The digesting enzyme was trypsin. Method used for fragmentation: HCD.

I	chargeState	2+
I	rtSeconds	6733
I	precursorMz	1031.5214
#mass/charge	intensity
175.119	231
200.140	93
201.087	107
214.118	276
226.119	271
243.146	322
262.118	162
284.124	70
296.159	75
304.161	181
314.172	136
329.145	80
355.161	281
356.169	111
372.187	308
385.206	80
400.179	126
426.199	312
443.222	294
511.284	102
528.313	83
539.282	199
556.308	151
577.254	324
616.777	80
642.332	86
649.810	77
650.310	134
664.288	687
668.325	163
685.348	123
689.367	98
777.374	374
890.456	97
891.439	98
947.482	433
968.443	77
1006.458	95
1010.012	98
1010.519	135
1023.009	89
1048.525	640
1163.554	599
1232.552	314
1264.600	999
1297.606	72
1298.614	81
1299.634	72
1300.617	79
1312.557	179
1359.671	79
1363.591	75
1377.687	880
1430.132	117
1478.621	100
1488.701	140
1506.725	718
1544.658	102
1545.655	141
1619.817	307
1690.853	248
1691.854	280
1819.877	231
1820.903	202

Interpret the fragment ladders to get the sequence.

Precursor at m/z 1031.5214 and 2+, hence neutral mass 2061.028 Da.

The y series goes from the C-terminus, and its starting value is water plus a proton (19.018):
y1 175.119: +156.101 = R
y2 304.161: +129.042 = E
y ion 577.254: +273.093 = perhaps S + W (order unknown)
y ion 664.288: +87.034 = S
y ion 777.374: +113.086 = L/I
y ion 890.456: +113.082 = L/I
y ion 947.482: +57.026 = G
y ion 1048.525: +101.043 = T
y ion 1163.554: +115.029 = D
y ion 1264.600: +101.046 = T
y ion 1377.687: +113.087 = L/I
y ion 1506.725: +129.038 = E
y ion 1619.817: +113.092 = L/I
y ion 1690.853: +71.036 = A
y ion 1819.877: +129.024 = E
From the final y ion to the full peptide (MH+): 242.16 = an unresolved gap

b ions: N-terminus first, starting mass one proton (1.007):
b2 243.146: +242.139 = perhaps E + L/I, or K + N (order unknown)
b3 372.187: +129.041 = E
b4 443.222: +71.035 = A
b5 556.308: +113.086 = L/I
b6 685.348: +129.040 = E

Result: [gap 242.139]EALELTDTGLLS[gap 273.093]ER, incomplete where a mass is shown. Any L could be I.

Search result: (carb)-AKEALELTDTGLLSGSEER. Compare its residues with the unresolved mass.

Gap 242.139 -> (carb)-AK (242.138)
Gap 273.093 -> GSE (273.096)
Total: 2061.023 Da calculated, 2061.028 Da from the precursor.

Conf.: confident
What each peak is:
175.119,y1
304.161,y2
577.254,y5
664.288,y6
777.374,y7
890.456,y8
947.482,y9
1048.525,y10
1163.554,y11
1264.600,y12
1377.687,y13
1506.725,y14
1619.817,y15
1690.853,y16
1819.877,y17
243.146,b2
372.187,b3
443.222,b4
556.308,b5
685.348,b6
1359.671,y13-H2O
1488.701,y14-H2O
226.119,b2-NH3
355.161,b3-NH3
426.199,b4-NH3
539.282,b5-NH3
668.325,b6-NH3
528.313,a5
1023.009,p-NH3++
201.087,int. EA
296.159,int. EAL-H2O
314.172,int. EAL
1691.854,y16 iso1